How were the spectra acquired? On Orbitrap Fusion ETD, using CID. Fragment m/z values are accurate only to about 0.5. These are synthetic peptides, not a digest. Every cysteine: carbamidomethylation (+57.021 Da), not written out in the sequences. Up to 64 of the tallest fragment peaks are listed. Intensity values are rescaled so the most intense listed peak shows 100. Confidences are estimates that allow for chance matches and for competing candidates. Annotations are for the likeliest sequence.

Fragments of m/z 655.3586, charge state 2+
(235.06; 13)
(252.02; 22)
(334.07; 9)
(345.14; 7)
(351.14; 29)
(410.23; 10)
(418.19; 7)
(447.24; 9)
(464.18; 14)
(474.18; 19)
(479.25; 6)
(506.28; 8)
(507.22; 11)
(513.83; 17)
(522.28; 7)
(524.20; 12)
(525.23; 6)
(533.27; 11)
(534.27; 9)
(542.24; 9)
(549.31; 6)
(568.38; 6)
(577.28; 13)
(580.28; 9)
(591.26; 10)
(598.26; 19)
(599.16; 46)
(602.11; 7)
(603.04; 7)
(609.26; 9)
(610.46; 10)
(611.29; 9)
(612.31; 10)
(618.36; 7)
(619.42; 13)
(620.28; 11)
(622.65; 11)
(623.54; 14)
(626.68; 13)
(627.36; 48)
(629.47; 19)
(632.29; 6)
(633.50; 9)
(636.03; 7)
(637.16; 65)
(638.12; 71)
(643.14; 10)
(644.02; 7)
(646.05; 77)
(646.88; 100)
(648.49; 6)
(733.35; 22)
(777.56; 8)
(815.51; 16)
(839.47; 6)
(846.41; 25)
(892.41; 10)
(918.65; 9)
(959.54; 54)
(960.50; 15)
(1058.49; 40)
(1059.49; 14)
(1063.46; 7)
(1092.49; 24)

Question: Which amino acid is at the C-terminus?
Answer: Alanine (A).

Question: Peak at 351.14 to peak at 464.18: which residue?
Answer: The gap comes to 113.04. The residue that fits is leucine or isoleucine (L/I), residue mass 113.08.

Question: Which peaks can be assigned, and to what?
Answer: [(646.05, "p-H2O²⁺"), (959.54, "y9"), (1058.49, "y10"), (351.14, "b3"), (846.41, "y8"), (1092.49, "b10"), (252.02, "b2"), (733.35, "y7"), (598.26, "y11²⁺"), (960.50, "y9 M+1"), (464.18, "b4"), (1059.49, "y10 M+1"), (577.28, "b5"), (235.06, "b2-NH3"), (533.27, "y5"), (892.41, "b8"), (447.24, "b4-NH3"), (334.07, "b3-NH3"), (777.56, "b7"), (418.19, "y4"), (549.31, "a5")]

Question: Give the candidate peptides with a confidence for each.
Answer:
1) NHVIISIDAEKA: 0.99

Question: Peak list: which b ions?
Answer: b2, b3, b4, b5, b7, b8 and b10.

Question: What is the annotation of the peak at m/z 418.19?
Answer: That peak, m/z 418.19, is y4: the last 4 residues (AEKA), charge 1+.

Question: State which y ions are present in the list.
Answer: y4, y5, y7, y8, y9, y10 and y11.